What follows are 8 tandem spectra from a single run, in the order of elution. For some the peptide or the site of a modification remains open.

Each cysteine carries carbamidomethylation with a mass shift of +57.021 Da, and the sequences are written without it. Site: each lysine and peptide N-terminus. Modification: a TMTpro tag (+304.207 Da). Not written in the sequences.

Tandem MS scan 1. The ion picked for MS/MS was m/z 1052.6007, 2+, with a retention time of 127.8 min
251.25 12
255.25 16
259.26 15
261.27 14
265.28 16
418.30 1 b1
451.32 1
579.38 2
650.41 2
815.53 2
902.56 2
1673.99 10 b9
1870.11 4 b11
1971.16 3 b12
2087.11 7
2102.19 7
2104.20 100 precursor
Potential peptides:
  LANQFSIYKPVTD (0.90)
Elemental formula: C85[13C]14H156N18[15N]4O27
Monoisotopic mass: 2103.1861 Da
Matched intensity: 55%
Bonds covered: 4 of 12
Peptide ends: one end was not made by the enzyme

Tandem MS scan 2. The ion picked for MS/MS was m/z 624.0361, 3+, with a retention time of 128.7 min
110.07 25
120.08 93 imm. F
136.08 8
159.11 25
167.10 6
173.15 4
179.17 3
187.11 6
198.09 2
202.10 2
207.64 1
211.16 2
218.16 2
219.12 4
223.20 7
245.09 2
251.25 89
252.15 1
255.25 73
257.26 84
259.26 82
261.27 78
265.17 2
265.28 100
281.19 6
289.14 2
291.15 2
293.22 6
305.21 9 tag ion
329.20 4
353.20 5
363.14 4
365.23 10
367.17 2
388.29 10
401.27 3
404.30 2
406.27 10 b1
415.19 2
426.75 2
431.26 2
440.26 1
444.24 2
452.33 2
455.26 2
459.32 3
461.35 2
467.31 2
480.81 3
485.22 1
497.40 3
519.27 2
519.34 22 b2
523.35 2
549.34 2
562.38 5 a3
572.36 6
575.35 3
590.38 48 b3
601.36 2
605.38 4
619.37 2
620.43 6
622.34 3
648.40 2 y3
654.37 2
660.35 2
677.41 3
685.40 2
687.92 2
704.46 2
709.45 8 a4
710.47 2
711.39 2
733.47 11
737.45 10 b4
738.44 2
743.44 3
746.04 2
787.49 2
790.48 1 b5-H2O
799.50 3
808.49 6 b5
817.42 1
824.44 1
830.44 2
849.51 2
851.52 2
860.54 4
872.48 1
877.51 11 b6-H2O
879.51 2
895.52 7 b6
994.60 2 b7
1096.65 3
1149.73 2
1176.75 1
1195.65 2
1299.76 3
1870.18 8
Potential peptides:
  TLAFASVDLT[Dehydrated]NK (0.50)
  TLAFASVD[Dehydrated]LTNK (0.15)
  something unlisted (0.35)

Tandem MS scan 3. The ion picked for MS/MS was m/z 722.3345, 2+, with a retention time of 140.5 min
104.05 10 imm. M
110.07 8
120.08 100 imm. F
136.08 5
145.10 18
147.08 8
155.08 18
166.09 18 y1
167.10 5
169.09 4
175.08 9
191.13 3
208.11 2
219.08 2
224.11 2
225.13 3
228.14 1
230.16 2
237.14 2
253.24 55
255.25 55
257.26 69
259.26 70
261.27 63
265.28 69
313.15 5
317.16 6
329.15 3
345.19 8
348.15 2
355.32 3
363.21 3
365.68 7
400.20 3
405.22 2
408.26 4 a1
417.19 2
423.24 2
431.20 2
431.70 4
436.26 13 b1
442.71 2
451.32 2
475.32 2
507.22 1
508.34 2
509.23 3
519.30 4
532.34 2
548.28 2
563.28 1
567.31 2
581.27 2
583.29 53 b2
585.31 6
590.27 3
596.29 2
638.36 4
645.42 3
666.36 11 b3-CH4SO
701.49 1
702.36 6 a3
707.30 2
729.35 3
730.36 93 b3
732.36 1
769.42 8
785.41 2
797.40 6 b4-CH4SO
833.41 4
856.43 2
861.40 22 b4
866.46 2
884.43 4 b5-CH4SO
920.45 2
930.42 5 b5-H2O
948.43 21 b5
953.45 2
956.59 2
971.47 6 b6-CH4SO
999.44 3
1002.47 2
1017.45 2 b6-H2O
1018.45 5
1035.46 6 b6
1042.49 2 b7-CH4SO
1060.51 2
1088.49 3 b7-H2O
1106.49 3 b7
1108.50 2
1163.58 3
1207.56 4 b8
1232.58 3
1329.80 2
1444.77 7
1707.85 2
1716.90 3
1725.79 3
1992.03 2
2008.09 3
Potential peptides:
  MM[Oxidation]FMSSATAF (0.98)
Elemental formula: C57[13C]7H99N11[15N]2O18S3
Monoisotopic mass: 1442.6569 Da
Matched intensity: 38%
Bonds covered: 9 of 9
Peptide ends: one end was not made by the enzyme

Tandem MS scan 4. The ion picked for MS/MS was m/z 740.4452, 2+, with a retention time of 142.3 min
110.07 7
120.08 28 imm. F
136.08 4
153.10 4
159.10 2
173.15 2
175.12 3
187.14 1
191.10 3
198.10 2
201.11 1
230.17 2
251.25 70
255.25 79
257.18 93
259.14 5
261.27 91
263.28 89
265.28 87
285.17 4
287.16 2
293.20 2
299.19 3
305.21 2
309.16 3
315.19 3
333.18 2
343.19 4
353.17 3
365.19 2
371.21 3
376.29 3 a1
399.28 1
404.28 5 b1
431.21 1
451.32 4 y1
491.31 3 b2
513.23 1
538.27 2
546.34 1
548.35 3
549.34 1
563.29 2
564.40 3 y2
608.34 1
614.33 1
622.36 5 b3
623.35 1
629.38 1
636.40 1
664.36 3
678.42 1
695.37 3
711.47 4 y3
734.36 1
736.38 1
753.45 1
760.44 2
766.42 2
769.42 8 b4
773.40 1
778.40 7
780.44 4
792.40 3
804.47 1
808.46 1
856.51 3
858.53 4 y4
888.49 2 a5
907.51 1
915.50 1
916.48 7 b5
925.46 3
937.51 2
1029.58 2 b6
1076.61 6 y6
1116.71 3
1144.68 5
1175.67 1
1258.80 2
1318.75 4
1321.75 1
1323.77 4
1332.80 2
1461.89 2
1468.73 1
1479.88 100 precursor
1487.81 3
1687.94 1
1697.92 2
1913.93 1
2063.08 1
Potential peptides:
  VSMFFIK (0.75)
  something unlisted (0.25)

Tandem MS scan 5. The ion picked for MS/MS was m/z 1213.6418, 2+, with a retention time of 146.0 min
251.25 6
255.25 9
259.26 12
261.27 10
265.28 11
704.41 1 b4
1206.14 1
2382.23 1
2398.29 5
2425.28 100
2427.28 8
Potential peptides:
  SALQSINEWASQTT[Dehydrated]DGK (0.10)
  SALQSINEWASQT[Dehydrated]TDGK (0.10)
  SALQSINEWAS[Dehydrated]QTTDGK (0.05)
  SALQS[Dehydrated]INEWASQTTDGK (0.05)
  something unlisted (0.70)

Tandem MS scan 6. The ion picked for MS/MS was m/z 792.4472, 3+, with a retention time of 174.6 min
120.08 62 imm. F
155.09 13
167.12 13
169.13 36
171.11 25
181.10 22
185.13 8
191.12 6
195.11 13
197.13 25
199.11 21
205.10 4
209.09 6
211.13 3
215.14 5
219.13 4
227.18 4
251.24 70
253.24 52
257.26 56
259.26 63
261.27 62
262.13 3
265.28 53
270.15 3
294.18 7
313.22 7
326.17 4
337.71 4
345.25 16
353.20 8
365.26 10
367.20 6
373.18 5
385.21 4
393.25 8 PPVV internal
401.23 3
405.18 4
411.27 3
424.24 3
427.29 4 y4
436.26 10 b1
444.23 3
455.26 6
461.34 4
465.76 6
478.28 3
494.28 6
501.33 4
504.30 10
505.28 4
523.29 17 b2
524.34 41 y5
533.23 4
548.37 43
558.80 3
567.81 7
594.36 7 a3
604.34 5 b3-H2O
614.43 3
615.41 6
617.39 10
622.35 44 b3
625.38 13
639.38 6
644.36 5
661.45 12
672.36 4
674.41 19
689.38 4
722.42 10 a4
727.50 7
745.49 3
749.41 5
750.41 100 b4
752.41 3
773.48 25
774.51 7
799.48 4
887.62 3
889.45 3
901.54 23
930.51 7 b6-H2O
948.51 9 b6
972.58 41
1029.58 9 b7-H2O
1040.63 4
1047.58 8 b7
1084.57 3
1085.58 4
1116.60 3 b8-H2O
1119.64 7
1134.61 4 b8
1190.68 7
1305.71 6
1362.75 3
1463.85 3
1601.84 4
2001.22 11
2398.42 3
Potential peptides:
  MSVQPTVSLGGFEITPPVVL (0.90)
Elemental formula: C103[13C]7H180N22[15N]2O31S
Monoisotopic mass: 2374.3143 Da
Matched intensity: 26%
Bonds covered: 9 of 19
Peptide ends: one end was not made by the enzyme

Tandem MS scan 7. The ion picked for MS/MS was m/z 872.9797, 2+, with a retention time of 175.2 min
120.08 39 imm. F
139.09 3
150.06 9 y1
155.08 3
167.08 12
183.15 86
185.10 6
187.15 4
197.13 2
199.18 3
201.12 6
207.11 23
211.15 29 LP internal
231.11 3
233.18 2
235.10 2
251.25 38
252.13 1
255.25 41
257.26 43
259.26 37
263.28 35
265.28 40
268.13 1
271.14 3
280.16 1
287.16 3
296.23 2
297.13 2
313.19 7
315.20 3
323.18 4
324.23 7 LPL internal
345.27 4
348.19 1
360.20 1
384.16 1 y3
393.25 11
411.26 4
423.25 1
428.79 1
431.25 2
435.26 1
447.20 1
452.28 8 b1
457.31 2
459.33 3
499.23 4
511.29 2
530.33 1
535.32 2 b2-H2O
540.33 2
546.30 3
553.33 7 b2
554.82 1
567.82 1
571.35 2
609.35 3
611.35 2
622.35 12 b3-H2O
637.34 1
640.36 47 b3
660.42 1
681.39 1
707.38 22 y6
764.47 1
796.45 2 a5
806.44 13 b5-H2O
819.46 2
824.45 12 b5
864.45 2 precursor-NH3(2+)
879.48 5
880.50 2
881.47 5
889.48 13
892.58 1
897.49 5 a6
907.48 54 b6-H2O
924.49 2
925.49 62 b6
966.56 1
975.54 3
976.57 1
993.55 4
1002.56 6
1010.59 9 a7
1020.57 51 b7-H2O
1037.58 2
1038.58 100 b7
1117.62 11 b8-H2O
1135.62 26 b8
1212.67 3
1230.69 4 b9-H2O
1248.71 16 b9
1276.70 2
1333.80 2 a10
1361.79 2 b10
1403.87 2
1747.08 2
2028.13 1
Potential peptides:
  FTSPSTLPLISFM (0.99)
Elemental formula: C76[13C]7H130N14[15N]2O22S
Monoisotopic mass: 1743.9442 Da
Matched intensity: 51%
Bonds covered: 10 of 12
Peptide ends: one end was not made by the enzyme

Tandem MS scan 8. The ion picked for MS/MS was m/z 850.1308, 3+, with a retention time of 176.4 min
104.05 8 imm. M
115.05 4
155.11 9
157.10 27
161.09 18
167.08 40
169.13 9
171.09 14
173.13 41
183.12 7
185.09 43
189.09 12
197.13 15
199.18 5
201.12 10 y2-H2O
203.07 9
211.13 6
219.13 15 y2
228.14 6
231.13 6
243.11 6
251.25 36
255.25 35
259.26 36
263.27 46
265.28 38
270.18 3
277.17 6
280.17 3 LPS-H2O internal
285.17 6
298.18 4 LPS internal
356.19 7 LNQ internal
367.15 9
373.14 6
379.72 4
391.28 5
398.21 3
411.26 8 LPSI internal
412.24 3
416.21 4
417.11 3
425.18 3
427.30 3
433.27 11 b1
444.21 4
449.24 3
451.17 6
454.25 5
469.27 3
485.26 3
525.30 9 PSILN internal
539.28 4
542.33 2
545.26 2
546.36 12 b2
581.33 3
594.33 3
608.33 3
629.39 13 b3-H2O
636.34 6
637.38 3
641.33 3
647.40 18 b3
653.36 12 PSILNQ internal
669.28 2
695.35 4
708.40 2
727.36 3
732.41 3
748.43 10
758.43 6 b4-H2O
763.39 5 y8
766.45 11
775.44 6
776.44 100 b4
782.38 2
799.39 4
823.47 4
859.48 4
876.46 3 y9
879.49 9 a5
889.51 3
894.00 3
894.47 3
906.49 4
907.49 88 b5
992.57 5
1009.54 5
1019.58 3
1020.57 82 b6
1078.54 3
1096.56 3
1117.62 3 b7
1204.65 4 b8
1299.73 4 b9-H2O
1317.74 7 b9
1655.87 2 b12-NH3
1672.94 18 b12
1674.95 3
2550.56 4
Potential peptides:
  QLTEMLPSILNQLGADSLTSL (0.98)
Elemental formula: C105[13C]7H191N25[15N]2O37S
Monoisotopic mass: 2547.3790 Da
Matched intensity: 41%
Bonds covered: 12 of 20
Peptide ends: one end was not made by the enzyme

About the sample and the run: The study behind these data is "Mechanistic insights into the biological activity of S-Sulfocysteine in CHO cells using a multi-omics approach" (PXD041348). Material from Cricetulus griseus was analysed. Sample conditions: run type: fraction series; strain: CHO-K1 GS; material: cells; extract: tryptic peptides, high pH reversed-phase fraction; fraction: fraction 4. Digest: trypsin. Source instrument: timsTOF Pro.